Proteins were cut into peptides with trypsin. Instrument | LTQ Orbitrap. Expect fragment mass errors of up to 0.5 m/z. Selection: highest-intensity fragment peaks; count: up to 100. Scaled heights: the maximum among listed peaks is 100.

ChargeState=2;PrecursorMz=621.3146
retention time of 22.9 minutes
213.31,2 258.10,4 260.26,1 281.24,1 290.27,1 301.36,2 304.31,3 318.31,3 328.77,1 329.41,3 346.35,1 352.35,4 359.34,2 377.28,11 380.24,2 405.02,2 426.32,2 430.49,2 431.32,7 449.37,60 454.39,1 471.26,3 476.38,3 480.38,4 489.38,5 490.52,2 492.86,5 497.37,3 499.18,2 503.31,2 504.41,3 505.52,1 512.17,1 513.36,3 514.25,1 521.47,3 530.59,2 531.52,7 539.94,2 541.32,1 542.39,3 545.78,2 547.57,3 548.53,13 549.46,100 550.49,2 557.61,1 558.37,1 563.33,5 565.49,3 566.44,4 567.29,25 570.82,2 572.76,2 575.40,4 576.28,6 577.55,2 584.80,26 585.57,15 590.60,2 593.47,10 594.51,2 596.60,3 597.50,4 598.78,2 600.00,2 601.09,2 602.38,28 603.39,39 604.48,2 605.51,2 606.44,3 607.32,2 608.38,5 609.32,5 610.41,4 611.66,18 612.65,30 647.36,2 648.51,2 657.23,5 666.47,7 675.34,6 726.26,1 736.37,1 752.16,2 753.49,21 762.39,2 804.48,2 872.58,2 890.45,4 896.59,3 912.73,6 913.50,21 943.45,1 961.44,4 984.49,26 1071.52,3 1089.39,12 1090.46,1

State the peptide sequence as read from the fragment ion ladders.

Precursor (2+) at m/z 621.3146: neutral mass 1240.615 Da.

Take water plus a proton (19.018) as the start and read the y series from the C-terminus:
y? 352.35: +333.33 = a gap (could be F + W, or M(+15.99) + W, in either order)
y? 480.38: +128.03 = K/Q
y? 567.29: +86.91 = S
y? 666.47: +99.18 = V
y? 753.49: +87.02 = S
y? 913.50: +160.01 = C(+57.02)
y? 984.49: +70.99 = A
Between the last y ion and the whole peptide (MH+): 257.13 = a gap (could be A + W, or C(+57.02) + P, or E + K/Q, or R + T, in either order)

The b series goes from the N-terminus, and its starting value is a proton (1.007):
b? 258.10: +257.09 = a gap (could be A + W, or C(+57.02) + P, or E + K/Q, or R + T, in either order)
b? 489.38: +231.28 = a gap (could be A + C(+57.02), in either order)
b? 576.28: +86.90 = S
b? 675.34: +99.06 = V
b? 890.45: +215.11 = a gap (could be K/Q + S, or N + T, in either order)
b? 961.44: +70.99 = A
b? 1089.39: +127.95 = K/Q
Remaining mass between the last b ion and MH+ - H2O: 134.22 = a gap that this step does not resolve

The steps fix [257.09 Da]AC(+57.02)SVS(K/Q)A(K/Q)[134.22 Da], where a mass stands for residues that they leave open.

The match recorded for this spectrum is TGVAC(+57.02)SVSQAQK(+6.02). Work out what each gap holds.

257.09 = TGV (calculated 257.138)
134.22 = K(+6.02) (calculated 134.115)
The peptide's calculated mass is 1240.618 Da.

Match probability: 99%
Assignments:
* 258.10 = b3
* 352.35 = y3
* 377.28 = y7++
* 471.26 = b5-H2O
* 480.38 = y4
* 489.38 = b5
* 567.29 = y5
* 570.82 = y11++
* 576.28 = b6
* 612.65 = prec-H2O++
* 657.23 = b7-H2O
* 666.47 = y6
* 675.34 = b7
* 753.49 = y7
* 890.45 = b9
* 913.50 = y8
* 961.44 = b10
* 984.49 = y9
* 1071.52 = b11-H2O
* 1089.39 = b11
* 1090.46 = b11 isotope